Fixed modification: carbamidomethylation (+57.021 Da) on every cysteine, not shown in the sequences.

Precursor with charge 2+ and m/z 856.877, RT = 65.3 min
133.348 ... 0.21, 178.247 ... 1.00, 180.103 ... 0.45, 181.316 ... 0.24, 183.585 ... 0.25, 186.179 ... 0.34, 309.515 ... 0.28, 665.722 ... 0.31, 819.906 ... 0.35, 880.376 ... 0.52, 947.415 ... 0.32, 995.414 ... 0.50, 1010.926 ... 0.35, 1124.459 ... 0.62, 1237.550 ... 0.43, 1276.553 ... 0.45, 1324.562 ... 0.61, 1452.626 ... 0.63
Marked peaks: 880.376 = y(7) | 995.414 = y(8) | 1124.459 = y(9) | 1237.550 = y(10) | 1324.562 = y(11) | 1452.626 = y(12)
Top candidate: LM(+15.99)QSLEDSEQTMER (very likely)
Formula: C67H113N19O29S2 | Share of listed intensity explained: 42% | Bond coverage: 6 of 13 | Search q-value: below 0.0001 | Species: Caenorhabditis elegans | Neutral mass: 1711.739 Da

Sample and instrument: The sample material stems from Caenorhabditis elegans. Experimental condition: material: whole body; genotype: wild type; treatment: Escherichia coli OP50 (control); time: 12 h post L4 (young adult); medium: peptone-free medium plates. The digest was prepared with trypsin. For these measurements the instrument was Orbitrap Fusion Lumos and fragmentation was done by HCD.